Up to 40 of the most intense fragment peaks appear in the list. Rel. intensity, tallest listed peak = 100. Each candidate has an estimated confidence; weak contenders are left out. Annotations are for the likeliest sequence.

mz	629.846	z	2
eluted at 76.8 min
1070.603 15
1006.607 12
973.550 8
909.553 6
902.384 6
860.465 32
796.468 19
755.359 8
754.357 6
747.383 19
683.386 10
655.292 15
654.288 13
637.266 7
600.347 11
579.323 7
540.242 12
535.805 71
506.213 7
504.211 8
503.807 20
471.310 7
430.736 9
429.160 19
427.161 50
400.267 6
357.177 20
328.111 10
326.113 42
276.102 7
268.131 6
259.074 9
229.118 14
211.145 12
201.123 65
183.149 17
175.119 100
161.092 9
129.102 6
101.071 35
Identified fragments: y_1+ at 175.119, y_3+ at 400.267, y_5+ at 600.347, y_6+ at 747.383, y_7+ at 860.465, y_7++ at 430.736, y_8+ at 973.550, y_9+ at 1070.603, y_9++ at 535.805, y_10++ at 579.323, y_6-CH4SO+ at 683.386, y_7-CH4SO+ at 796.468, y_8-CH4SO+ at 909.553, y_9-CH4SO+ at 1006.607, y_9-CH4SO++ at 503.807, b_3-H2O+ at 268.131, a_2+ at 161.092
ID: TSPILM(+15.99)EAPKR
Match confidence: 99%
Formula: C54H95N15O17S | Calculated monoisotopic mass: 1257.6751 Da | Measured neutral mass: 1257.677 Da

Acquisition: Organism: Saccharomyces cerevisiae. Experimental condition: material: mitochondria. The peptides come from proteins digested with trypsin. Spectra from Orbitrap Exploris 480.